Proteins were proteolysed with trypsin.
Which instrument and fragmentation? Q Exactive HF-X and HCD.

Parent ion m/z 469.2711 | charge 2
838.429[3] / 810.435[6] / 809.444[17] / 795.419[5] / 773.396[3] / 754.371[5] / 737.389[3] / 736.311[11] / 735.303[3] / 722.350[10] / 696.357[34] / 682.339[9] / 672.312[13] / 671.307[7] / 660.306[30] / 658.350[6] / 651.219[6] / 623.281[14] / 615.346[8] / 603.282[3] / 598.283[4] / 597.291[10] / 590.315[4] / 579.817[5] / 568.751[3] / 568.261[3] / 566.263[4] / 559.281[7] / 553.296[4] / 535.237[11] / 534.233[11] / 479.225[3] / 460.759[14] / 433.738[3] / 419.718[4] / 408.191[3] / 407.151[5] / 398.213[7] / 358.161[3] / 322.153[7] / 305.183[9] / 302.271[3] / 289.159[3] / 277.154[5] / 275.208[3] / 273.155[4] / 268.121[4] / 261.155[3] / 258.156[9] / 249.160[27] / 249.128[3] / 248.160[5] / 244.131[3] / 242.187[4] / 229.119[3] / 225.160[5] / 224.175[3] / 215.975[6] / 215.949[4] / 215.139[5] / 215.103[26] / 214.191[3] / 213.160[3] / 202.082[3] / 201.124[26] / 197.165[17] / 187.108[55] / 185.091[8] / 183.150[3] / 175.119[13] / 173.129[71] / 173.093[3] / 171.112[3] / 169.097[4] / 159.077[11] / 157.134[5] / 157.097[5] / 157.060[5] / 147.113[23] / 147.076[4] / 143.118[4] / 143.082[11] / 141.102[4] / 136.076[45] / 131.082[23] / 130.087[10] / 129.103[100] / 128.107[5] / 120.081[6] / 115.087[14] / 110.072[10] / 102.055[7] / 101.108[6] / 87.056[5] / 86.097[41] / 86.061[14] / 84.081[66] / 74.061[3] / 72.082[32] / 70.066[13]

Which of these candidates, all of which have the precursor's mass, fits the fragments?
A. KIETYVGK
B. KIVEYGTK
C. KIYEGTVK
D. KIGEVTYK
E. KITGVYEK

Option B: KIVEYGTK. Matched b and y ion counts: 4 for A, 7 for B, 4 for C, 4 for D and 4 for E.

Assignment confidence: 0.99
Labelled peaks: immonium V 72.082; immonium T 74.061; immonium K-NH3 84.081; immonium L/I 86.097; a1 101.108; immonium E 102.055; y1-H2O 129.103; y1-NH3 130.087; immonium Y 136.076; y1 147.113; a2 214.191; b2-H2O 224.175; b2-NH3 225.160; b2 242.187; y2 248.160; y3 305.183; prec-NH3²⁺ 460.759; y5 597.291; b5-H2O 615.346; y6 696.357; y7 809.444